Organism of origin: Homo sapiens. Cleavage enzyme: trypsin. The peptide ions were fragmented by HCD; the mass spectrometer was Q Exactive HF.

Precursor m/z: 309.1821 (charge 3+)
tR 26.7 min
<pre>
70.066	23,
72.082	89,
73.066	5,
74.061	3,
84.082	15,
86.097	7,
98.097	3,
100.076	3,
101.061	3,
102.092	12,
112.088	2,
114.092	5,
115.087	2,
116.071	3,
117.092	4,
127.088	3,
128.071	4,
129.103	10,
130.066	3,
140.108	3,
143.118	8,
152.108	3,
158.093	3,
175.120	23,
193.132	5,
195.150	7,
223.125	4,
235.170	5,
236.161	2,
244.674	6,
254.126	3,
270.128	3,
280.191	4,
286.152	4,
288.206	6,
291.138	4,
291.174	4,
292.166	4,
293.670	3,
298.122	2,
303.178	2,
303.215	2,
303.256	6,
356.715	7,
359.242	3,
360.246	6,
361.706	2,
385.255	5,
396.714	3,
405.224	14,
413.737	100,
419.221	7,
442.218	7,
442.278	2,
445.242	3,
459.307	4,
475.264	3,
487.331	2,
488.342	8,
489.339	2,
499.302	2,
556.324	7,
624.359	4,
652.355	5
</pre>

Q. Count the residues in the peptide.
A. 9 amino acid residues.

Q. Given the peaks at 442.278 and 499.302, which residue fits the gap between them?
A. The difference is 57.024, which corresponds to glycine (G), residue mass 57.021.

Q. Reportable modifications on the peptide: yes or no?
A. No.

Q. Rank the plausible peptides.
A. VNRGGGPIR
Posterior probability: 0.99
Next best: -

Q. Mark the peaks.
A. 70.066: imm. P, 72.082: imm. V, 86.097: imm. L/I, 112.088: imm. R-NH3, 158.093: y1-NH3+, 175.120: y1+, 193.132: y3++, 288.206: y2+, 303.178: precursor-H2O+++, 356.715: y7++, 385.255: y3+, 405.224: y8-NH3++, 413.737: y8++, 442.278: y4+, 499.302: y5+, 556.324: y6+